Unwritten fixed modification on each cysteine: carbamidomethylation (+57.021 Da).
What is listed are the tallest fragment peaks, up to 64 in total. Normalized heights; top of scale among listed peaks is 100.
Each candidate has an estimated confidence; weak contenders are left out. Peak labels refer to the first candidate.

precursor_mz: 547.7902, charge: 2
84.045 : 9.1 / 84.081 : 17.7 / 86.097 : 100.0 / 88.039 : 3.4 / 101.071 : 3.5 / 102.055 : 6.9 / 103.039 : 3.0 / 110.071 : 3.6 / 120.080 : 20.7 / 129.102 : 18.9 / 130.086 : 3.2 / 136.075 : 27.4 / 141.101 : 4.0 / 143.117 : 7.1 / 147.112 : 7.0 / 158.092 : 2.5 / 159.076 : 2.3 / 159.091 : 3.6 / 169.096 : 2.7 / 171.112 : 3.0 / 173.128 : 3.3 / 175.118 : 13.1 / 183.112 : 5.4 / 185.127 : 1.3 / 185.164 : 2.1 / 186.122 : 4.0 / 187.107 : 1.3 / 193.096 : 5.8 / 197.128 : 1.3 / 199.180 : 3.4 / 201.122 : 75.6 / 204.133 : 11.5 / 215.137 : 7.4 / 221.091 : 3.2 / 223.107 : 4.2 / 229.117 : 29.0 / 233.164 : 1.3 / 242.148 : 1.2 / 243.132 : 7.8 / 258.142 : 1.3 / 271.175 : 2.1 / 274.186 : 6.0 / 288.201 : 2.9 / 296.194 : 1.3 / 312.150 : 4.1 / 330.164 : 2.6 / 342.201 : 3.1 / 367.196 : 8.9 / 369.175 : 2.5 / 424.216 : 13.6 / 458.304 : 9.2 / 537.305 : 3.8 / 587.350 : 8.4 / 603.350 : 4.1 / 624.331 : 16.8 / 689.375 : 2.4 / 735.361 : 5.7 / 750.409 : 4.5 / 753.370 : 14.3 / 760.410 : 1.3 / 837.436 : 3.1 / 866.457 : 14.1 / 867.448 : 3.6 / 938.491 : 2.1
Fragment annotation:
ion	m/z
y1	147.112
y2	204.133
y3	367.196
y4	424.216
y5	537.305
y6	624.331
y7	753.370
y8	866.457
b2	229.117
b3	342.201
y1-H2O	129.102
y1-NH3	130.086
y2-H2O	186.122
y2-NH3	187.107
y7-H2O	735.361
a1	88.039
a2	201.122
internal LG-CO	143.117
internal LG	171.112
internal GY-CO	193.096
internal LE-CO	215.137
internal GY	221.091
internal LE	243.132
internal SLG	258.142
internal LES-H2O	312.150
internal LES	330.164
imm(E-H2O)	84.045
imm(K-NH3)	84.081
imm(L/I)	86.097
imm(E)	102.055
imm(Y)	136.075
Top hit: DLLESLGYGK
Confidence: 0.99
Formula: C49H79N11O17
Theoretical neutral mass: 1093.5655 Da
Share of listed intensity explained: 76%
Bonds covered: 8 of 9
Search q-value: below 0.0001
Protein: 40S ribosomal protein S17 (PTTT1_LOCUS51607, A0A8J9X8E5)
Neutral mass: 1093.566 Da

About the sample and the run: The sample material stems from Phaeodactylum tricornutum. Sample conditions: material: cells. Proteolysis was carried out with trypsin. Data were collected on Q Exactive Plus.